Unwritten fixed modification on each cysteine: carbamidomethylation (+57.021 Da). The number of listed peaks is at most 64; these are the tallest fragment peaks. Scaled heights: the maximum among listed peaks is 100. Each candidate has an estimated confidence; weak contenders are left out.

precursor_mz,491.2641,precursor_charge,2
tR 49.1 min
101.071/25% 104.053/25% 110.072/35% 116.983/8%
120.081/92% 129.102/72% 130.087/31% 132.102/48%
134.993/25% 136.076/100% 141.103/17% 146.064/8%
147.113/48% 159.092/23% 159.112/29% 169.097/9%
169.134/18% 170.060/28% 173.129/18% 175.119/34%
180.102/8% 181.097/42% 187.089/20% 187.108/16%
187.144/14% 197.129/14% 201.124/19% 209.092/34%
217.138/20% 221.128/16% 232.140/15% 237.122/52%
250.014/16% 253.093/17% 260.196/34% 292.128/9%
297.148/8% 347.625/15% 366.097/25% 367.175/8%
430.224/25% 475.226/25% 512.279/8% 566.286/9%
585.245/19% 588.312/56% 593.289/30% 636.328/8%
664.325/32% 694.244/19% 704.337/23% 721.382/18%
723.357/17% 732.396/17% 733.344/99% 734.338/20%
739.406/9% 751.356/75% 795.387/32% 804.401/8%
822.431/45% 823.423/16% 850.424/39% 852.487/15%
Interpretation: RCLYASVL (98%)
Elemental formula: C43H72N12O12S
Calculated monoisotopic mass: 980.5113 Da
Error: +2.4 ppm
Matched intensity: 30%
Organism: Homo sapiens
Peptide ends: one end was not made by the enzyme
Residues whose order the peaks leave open: R1-L3
Assigned peaks:
101.071/25%[?] 104.053/25%[?] 110.072/35%[?] 116.983/8%[?]
120.081/92%[?] 129.102/72%[?] 130.087/31%[?] 132.102/48%[y1]
134.993/25%[?] 136.076/100%[Y immonium] 141.103/17%[?] 146.064/8%[?]
147.113/48%[?] 159.092/23%[?] 159.112/29%[?] 169.097/9%[?]
169.134/18%[?] 170.060/28%[?] 173.129/18%[?] 175.119/34%[?]
180.102/8%[?] 181.097/42%[?] 187.089/20%[?] 187.108/16%[?]
187.144/14%[?] 197.129/14%[?] 201.124/19%[?] 209.092/34%[?]
217.138/20%[?] 221.128/16%[?] 232.140/15%[?] 237.122/52%[?]
250.014/16%[?] 253.093/17%[?] 260.196/34%[?] 292.128/9%[?]
297.148/8%[b4(2+)] 347.625/15%[?] 366.097/25%[?] 367.175/8%[b6-18(2+)]
430.224/25%[b3] 475.226/25%[?] 512.279/8%[?] 566.286/9%[?]
585.245/19%[?] 588.312/56%[?] 593.289/30%[b4] 636.328/8%[a5]
664.325/32%[b5] 694.244/19%[?] 704.337/23%[?] 721.382/18%[?]
723.357/17%[a6] 732.396/17%[?] 733.344/99%[b6-18] 734.338/20%[?]
739.406/9%[?] 751.356/75%[b6] 795.387/32%[?] 804.401/8%[?]
822.431/45%[a7] 823.423/16%[?] 850.424/39%[b7] 852.487/15%[?]

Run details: Taxonomy: Homo sapiens. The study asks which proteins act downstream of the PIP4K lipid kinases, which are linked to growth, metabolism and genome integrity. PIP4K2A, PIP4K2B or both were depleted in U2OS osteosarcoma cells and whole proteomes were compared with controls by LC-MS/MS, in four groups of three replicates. Sample conditions: strain: U2OS; material: cells. Protein cleavage by trypsin. Recorded on Q Exactive.